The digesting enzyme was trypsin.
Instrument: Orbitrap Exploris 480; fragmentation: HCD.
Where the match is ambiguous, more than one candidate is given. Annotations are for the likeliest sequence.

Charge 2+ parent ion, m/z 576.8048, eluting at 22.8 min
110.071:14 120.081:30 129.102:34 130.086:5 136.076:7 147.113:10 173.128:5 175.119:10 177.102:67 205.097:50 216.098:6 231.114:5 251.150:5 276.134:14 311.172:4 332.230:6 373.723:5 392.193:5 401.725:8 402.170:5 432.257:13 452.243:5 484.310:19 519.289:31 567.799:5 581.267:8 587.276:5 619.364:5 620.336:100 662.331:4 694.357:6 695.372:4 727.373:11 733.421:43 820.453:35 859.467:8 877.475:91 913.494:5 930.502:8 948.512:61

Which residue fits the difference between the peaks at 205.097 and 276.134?
The spacing of 71.037 matches alanine (A), whose residue mass is 71.037.

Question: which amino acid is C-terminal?
Arginine, i.e. R.

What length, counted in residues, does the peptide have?
A total of 12 residues.

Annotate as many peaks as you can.
175.12 [y1 +R], 432.26 [y4 +GSI], 519.29 [y5 +S], 620.34 [y6 +T], 733.42 [y7 +I], 820.45 [y8 +S], 877.48 [y9 +G], 948.51 [y10 +A], 205.10 [b2 +GF], 276.13 [b3 +A], 401.73 [y8-H2O(2+)], 859.47 [y9-H2O], 930.50 [y10-H2O], 177.10 [a2], 567.80 [parent-H2O(2+)], 216.10 [int(AGS)], 120.08 [imm(F)]

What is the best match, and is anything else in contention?
GFAGSITSGSIR
How sure: almost certain, 99%
Lower-ranked matches: none

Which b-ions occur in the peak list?
b2 and b3.

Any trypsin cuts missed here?
No missed cleavages.

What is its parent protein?
Sulfate adenylyltransferase subunit 1 (cysN, B2URN7), residues 250 to 261.

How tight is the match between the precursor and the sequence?
Theoretical m/z 576.8040; mass error +1.4 ppm.